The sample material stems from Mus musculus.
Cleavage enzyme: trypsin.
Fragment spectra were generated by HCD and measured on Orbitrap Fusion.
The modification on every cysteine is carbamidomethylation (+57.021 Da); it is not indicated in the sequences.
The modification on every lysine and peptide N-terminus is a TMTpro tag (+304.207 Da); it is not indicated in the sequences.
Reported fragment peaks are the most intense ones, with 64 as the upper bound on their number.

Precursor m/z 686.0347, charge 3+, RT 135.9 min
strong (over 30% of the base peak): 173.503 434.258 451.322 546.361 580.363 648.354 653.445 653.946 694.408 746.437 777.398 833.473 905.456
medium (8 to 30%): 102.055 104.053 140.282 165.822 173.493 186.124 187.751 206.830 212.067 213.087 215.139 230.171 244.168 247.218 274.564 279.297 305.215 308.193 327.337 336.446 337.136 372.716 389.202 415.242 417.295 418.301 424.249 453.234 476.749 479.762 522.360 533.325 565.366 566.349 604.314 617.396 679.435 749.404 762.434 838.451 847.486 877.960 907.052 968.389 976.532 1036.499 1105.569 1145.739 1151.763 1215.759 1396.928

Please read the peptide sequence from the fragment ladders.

The precursor ion (m/z 686.0347, charge 3+) has a neutral mass of 2055.082 Da.

We read the y series from the C-terminus, starting from water plus a proton (19.018):
y1 451.322: +432.304 = K(+304.21)
y2 580.363: +129.041 = E
y4 838.451: +258.088 = possibly E + E
How far from the last y ion to MH+? 1217.64 = a gap, left open

The b-ion series, read from the N-terminus, with a start of 1.007 (one proton):
b1 418.301: +417.294 = L/I with the terminal +304.21
b2 546.361: +128.060 = Q
b3 617.396: +71.035 = A
b4 746.437: +129.041 = E
b5 847.486: +101.049 = T
b6 976.532: +129.046 = E
b7 1105.569: +129.037 = E

Between the cleavages of b 1105.569 and y 838.451, by the precursor mass: 113.08 = L/I

Combined: LQAETEEL[gap 258.088]EK. These steps give only the mass of each gap. Read L as L or I.

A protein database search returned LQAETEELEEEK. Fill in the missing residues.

258.088 Da is EE, whose residues add up to 258.085.
The peptide's calculated mass is 2055.087 Da.

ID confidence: 99%
Peak identities: 102.06 = immonium E; 305.22 = tag ion; 418.30 = b1; 451.32 = y1; 546.36 = b2; 580.36 = y2; 617.40 = b3; 746.44 = b4; 838.45 = y4; 847.49 = b5; 976.53 = b6; 1105.57 = b7